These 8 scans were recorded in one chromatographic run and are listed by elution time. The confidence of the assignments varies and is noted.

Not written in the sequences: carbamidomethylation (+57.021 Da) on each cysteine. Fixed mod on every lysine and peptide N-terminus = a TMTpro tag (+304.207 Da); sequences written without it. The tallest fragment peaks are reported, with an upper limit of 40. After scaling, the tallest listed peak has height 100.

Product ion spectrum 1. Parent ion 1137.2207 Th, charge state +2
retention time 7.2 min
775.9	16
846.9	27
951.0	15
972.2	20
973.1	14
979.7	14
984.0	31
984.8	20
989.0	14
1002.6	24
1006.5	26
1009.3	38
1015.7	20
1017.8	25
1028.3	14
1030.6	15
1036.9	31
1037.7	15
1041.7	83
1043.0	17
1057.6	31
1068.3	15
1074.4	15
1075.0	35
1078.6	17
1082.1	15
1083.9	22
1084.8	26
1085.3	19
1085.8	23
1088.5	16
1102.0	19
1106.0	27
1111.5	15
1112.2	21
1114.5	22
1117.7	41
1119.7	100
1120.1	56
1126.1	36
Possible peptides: none found

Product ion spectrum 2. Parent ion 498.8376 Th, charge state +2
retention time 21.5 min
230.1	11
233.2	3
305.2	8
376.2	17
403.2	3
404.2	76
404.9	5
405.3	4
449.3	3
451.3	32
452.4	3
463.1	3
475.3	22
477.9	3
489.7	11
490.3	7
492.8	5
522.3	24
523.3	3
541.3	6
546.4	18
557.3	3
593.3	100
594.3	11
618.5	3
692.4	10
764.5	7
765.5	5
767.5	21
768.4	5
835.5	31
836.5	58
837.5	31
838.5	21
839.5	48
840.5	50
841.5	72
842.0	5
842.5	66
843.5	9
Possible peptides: no confident match

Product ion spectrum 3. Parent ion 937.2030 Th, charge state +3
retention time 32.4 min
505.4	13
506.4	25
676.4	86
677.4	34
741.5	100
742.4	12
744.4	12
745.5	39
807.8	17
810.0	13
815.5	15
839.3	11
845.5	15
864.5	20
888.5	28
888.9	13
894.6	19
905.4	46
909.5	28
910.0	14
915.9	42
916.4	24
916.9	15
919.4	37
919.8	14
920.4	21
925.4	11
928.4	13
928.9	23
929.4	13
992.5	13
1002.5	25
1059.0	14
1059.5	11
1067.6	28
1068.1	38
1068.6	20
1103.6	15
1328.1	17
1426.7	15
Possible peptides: no reliable match

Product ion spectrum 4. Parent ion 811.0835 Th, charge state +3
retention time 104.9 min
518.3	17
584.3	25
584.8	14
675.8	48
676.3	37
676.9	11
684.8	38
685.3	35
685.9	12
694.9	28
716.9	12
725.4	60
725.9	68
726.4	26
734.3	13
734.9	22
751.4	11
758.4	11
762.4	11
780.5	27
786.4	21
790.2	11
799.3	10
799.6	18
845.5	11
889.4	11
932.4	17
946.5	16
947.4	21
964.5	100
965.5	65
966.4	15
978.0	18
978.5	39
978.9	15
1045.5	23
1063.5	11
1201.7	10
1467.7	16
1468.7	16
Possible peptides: no peptide assigned

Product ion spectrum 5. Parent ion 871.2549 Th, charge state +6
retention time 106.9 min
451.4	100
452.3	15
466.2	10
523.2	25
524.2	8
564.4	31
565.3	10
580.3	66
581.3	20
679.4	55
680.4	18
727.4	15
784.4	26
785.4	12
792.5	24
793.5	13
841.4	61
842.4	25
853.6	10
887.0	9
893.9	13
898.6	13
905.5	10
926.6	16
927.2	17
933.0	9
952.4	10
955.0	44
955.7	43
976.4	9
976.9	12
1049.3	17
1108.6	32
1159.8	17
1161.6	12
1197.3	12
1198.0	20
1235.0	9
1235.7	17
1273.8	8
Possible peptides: unidentified

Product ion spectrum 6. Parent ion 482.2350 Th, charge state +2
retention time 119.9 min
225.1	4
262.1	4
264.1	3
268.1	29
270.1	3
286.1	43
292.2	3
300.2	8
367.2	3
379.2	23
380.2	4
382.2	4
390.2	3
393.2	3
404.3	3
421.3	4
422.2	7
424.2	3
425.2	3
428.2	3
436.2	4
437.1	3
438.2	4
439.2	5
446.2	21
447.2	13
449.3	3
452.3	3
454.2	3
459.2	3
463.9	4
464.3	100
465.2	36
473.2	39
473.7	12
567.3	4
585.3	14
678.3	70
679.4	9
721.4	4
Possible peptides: no peptide assigned

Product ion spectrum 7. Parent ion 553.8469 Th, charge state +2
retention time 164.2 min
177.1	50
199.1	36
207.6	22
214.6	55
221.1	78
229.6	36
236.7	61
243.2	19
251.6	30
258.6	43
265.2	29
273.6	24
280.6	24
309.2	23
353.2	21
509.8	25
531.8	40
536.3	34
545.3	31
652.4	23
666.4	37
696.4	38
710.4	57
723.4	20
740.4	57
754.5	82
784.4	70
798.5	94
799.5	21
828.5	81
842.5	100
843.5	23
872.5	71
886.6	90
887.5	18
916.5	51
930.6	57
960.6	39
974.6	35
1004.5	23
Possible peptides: unassigned

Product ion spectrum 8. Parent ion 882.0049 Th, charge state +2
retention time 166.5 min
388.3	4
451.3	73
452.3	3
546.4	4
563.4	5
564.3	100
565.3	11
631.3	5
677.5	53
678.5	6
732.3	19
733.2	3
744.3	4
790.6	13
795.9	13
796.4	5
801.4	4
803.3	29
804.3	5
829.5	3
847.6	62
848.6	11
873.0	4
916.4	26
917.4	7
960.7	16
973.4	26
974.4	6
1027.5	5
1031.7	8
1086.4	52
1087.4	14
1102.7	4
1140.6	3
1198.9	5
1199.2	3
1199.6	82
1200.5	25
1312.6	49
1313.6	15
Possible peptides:
1. M(+15.99)M(+15.99)TERTLLK [tentative]
Peaks accounted for:
mz,ion
451.3,y1
546.4,y2-H2O
564.3,y2
565.3,y2 iso1
677.5,y3
678.5,y3 iso1
801.4,a4
873.0,precursor-H2O++
1086.4,b6
1087.4,b6 iso1
1199.6,b7
1200.5,b7 iso1
1312.6,b8
1313.6,b8 iso1

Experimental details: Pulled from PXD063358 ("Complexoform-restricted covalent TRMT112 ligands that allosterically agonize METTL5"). Sample origin: Homo sapiens. Chemical proteomic (activity-based protein profiling) study of bicyclopyrrolidine acrylamide stereoprobes to find proteins they engage stereoselectively in human cancer cells, leading to a TRMT112 ligand that acts only in the METTL5 complex. These runs are fractions of one TMT multiplex from protein-directed ABPP in Ramos cells pretreated with non-alkyne competitors or DMSO and then with stereomatched alkyne probes. Recorded for this sample: strain: Ramos; material: cells; extract: streptavidin enrichment of probe-labelled proteins (protein-directed ABPP); method: TMT multiplex, MS3, Orbitrap; multiplexed conditions: DMSO or competitors FWG-1A, FWG-1B, FWG-2A, FWG-2B (50 µM, 3 h) followed by alkyne probes FWG-3A, FWG-3B, FWG-4A, FWG-4B (10 µM, 1 h); fraction: 08. Enzyme used for proteolysis: trypsin. Fragmentation was carried out by CID. MS2 resolution: low (0.5 m/z tolerance).